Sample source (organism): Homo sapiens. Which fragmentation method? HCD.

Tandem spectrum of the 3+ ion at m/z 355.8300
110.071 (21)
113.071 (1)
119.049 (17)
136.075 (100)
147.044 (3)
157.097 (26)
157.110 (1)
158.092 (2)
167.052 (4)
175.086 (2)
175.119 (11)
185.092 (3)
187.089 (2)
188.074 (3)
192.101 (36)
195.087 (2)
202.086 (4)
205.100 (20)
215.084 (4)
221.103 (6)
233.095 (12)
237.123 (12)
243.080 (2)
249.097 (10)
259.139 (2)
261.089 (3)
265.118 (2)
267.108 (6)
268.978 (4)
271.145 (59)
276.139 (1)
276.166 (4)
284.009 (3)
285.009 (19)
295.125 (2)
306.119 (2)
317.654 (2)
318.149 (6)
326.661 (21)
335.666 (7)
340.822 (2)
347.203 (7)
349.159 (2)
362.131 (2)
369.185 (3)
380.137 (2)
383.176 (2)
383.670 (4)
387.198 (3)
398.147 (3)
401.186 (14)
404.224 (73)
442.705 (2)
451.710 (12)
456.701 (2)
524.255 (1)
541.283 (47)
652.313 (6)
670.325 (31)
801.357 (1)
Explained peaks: 110.071 imm. H, 136.075 imm. Y, 157.110 y1-18, 158.092 y1-17, 175.119 y1, 195.087 internal-HG, 205.100 internal-TM-28, 215.084 internal-TM-18, 233.095 internal-TM, 237.123 a2, 243.080 internal-ME-18, 249.097 internal-EH-18, 259.139 y2-17, 261.089 internal-ME, 265.118 b2, 267.108 internal-EH, 271.145 y5^2, 276.166 y2, 326.661 y6-18^2, 335.666 y6^2, 347.203 y3, 380.137 internal-MEH-18, 387.198 y4-17, 398.147 internal-MEH, 401.186 y7^2, 404.224 y4, 442.705 y8-18^2, 451.710 y8^2, 524.255 y5-17, 541.283 y5, 652.313 y6-18, 670.325 y6, 801.357 y7
Ranked matches:
1) YTMEHGATR (99%)
Mods: none
Calculated monoisotopic mass: 1064.4709 Da
Share of listed intensity explained: 76%
From protein: Splicing factor YJU2 (YJU2, Q9BW85)
Residues: 98-106
Organism: Homo sapiens
Stretches of unproven order: none